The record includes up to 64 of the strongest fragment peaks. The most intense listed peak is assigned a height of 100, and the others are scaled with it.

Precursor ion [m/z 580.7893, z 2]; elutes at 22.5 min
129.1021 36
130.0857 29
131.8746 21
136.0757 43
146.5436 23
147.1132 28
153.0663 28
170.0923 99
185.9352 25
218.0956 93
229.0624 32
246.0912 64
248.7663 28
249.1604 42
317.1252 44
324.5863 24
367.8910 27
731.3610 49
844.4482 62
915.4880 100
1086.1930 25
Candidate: NMALNNNLEK - high, 90%
Mods: none | Formula: C47H81N15O17S | Residues the ladder does not order: N1-M2, N5-E9
What each peak is:
129.1021 36 y1-H2O
130.0857 29 y1-NH3
131.8746 21 none
136.0757 43 none
146.5436 23 none
147.1132 28 y1
153.0663 28 none
170.0923 99 none
185.9352 25 none
218.0956 93 a2
229.0624 32 b2-NH3
246.0912 64 b2
248.7663 28 none
249.1604 42 none
317.1252 44 b3
324.5863 24 none
367.8910 27 none
731.3610 49 y6
844.4482 62 y7
915.4880 100 y8
1086.1930 25 none

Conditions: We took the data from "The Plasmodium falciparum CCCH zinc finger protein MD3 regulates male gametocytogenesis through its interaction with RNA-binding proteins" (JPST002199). The sample: organism: Plasmodium falciparum. The peptides come from proteins digested with trypsin. The method of fragmentation was HCD.